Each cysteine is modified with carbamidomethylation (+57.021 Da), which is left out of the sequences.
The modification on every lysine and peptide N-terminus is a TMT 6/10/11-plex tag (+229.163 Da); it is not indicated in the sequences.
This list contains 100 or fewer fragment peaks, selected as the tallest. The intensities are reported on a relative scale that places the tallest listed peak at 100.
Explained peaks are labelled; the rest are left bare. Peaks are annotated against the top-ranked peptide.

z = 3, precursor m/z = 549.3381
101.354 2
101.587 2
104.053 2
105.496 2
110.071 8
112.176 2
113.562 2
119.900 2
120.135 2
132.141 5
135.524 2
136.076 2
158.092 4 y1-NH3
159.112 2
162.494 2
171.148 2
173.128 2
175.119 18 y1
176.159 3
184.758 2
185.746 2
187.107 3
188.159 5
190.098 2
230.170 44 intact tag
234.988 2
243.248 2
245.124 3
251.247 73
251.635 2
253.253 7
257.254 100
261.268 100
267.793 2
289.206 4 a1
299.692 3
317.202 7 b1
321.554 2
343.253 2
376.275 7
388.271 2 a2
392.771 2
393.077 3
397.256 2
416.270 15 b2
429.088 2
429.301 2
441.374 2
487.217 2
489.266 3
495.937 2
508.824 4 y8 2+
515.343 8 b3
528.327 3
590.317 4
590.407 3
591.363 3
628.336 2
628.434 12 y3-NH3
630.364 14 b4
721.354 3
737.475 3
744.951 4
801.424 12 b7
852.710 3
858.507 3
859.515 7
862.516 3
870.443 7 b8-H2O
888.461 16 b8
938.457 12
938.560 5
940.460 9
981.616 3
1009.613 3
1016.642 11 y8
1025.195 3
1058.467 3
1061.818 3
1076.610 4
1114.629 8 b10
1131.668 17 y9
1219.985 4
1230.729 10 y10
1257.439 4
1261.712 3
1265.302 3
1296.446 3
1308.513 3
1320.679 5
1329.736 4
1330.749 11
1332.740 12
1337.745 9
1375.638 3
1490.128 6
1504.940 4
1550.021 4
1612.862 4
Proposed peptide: SVVDGGGSILKR
Conf.: 99%
Modified residues: only the fixed ones; Calculated monoisotopic mass: 1644.9928 Da; Mass error: -0.2 ppm; Matched intensity: 28%; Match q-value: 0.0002; Protein: Fumarylacetoacetase-like C-terminal domain-containing protein (MGAL_10B070007, A0A8B6EHT6); Position in protein: 54-65; Neutral mass: 1644.992 Da; Order taken from the database: none

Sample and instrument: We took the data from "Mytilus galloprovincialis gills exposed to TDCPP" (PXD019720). Taxonomy: Mytilus galloprovincialis. Experimental condition: run type: fraction series; material: gills; mixed conditions: control, solvent control (acetone) and TDCPP 10 µg/L at 7 and 28 days; extract: high pH reversed-phase peptide fraction; fraction: fraction 7. Digestion protease: trypsin. MS instrument: LTQ Orbitrap Elite.